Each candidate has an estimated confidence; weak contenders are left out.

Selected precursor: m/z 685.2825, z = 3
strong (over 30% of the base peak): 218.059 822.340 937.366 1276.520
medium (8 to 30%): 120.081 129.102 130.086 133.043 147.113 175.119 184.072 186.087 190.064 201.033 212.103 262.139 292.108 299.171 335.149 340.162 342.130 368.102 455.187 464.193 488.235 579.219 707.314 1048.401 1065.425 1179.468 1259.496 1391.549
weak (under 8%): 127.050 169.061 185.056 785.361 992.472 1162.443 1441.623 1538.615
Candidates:
1. GC[Carbamidomethyl]GQLFDPNQN[Deamidated]DKDEC[Carbamidomethyl]R | near certain, 99%
Theoretical neutral mass: 2052.8266 Da; Mass error: -0.4 ppm; Bonds covered: 13 of 16
Peak identities: immonium F (120.081) | immonium C(cam) (133.043) | y1 (175.119) | internal-GQ (186.087) | a2 (190.064) | internal-PN (212.103) | b2 (218.059) | internal-GQL (299.171) | y2 (335.149) | internal-PNQ (340.162) | internal-DPNQ (455.187) | y3 (464.193) | y4 (579.219) | y5 (707.314) | y6 (822.340) | y7 (937.366) | y8-NH3 (1048.401) | y8 (1065.425) | y9-NH3 (1162.443) | y9 (1179.468) | y10-NH3 (1259.496) | y10 (1276.520) | y11 (1391.549) | y12 (1538.615)

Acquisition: Species in the dataset: Spodoptera frugiperda and Trichoplusia ni. The sample: strain: Sf21; material: cells; extract: tryptic peptides, high pH reversed-phase prefractionated; method: MaxQuant Andromeda peak list, HCD FTMS. Proteolysis: trypsin. Fragment peaks have been charge-reduced to 1+ wherever their charge could be determined.